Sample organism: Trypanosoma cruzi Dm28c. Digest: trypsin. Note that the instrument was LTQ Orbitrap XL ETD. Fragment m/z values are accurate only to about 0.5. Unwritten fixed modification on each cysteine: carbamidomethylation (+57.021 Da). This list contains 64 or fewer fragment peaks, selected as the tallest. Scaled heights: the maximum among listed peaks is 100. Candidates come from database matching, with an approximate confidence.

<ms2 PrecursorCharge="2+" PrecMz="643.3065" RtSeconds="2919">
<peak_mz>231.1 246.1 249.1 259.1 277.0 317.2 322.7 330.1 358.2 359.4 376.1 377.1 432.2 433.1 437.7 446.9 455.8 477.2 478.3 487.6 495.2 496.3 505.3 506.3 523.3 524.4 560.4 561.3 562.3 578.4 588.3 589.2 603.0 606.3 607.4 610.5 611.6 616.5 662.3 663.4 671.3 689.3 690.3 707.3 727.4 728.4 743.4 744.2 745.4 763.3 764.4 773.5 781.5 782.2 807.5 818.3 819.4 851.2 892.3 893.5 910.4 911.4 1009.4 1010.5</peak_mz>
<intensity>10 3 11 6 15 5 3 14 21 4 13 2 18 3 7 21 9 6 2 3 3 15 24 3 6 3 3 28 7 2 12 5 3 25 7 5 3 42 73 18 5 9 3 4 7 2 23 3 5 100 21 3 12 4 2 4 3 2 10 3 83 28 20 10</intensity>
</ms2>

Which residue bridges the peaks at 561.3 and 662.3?
The gap comes to 101.0. The residue that fits is threonine (T), residue mass 101.0.

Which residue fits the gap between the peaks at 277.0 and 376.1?
Between the peaks lies a gap of 99.1, matching valine (V), for which the residue mass is 99.1.

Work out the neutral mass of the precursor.
1284.598 Da, the result of (m/z minus 1.00728) times 2.

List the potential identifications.
EFVFTTEDAAR - 0.99

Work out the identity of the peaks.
[(246.1, "y2"), (317.2, "y3"), (432.2, "y4"), (561.3, "y5"), (662.3, "y6"), (763.3, "y7"), (910.4, "y8"), (455.8, "y8 2+"), (1009.4, "y9"), (277.0, "b2"), (376.1, "b3"), (523.3, "b4"), (745.4, "y7-H2O"), (892.3, "y8-H2O"), (446.9, "y8-H2O 2+"), (496.3, "y9-H2O 2+"), (259.1, "b2-H2O"), (358.2, "b3-H2O"), (505.3, "b4-H2O"), (606.3, "b5-H2O"), (707.3, "b6-H2O"), (249.1, "a2"), (495.2, "a4"), (359.4, "b3-H2O M+1"), (377.1, "b3 M+1"), (433.1, "y4 M+1"), (506.3, "b4-H2O M+1"), (562.3, "y5 M+1"), (607.4, "b5-H2O M+1"), (663.4, "y6 M+1"), (764.4, "y7 M+1"), (911.4, "y8 M+1"), (1010.5, "y9 M+1")]

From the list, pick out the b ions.
b2, b3 and b4.

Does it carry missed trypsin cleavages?
Zero missed sites.

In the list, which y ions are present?
y2, y3, y4, y5, y6, y7, y8 and y9.